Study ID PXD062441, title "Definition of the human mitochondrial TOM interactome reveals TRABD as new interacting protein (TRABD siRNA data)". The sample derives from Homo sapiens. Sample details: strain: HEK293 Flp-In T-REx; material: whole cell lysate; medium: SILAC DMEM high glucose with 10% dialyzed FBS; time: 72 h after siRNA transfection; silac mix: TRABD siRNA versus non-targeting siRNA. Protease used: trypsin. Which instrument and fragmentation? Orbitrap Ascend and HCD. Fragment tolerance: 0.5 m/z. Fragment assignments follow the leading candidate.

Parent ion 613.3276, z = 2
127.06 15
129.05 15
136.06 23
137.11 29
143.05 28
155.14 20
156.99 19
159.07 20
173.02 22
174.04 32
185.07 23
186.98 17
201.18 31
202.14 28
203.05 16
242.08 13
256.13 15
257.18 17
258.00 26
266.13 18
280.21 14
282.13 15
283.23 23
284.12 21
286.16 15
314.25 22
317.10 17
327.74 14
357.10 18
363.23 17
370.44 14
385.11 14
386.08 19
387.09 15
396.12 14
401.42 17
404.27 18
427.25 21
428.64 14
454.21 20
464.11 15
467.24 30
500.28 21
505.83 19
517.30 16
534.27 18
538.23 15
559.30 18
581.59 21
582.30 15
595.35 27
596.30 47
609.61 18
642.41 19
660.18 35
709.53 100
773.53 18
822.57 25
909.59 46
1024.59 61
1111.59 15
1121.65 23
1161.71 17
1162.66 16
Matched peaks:
m/z 155.14: y_1 +K[+8.0142]
m/z 283.23: y_2 +Q
m/z 467.24: y_4 +AI
m/z 596.30: y_5 +E
m/z 709.53: y_6 +L
m/z 822.57: y_7 +I
m/z 909.59: y_8 +S
m/z 1024.59: y_9 +D
m/z 1111.59: y_10 +S
m/z 202.14: b_2 +NS
m/z 317.10: b_3 +D
m/z 404.27: b_4 +S
m/z 517.30: b_5 +I
m/z 137.11: y_1-H2O
m/z 185.07: b_2-NH3
m/z 386.08: b_4-H2O
m/z 500.28: b_5-NH3
m/z 174.04: a_2
Sequence: NSDSILEAIQK[+8.0142], 99%
Modifications: a heavy SILAC label on K11; Chemical formula: C45[13C]6H88N12[15N]2O20; Precursor error: -2.8 ppm; Intensity explained: 40%; Bond coverage: 9 of 10; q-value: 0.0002; Organism: Homo sapiens; Neutral mass: 1224.641 Da; Order not shown by the fragments: A8-I9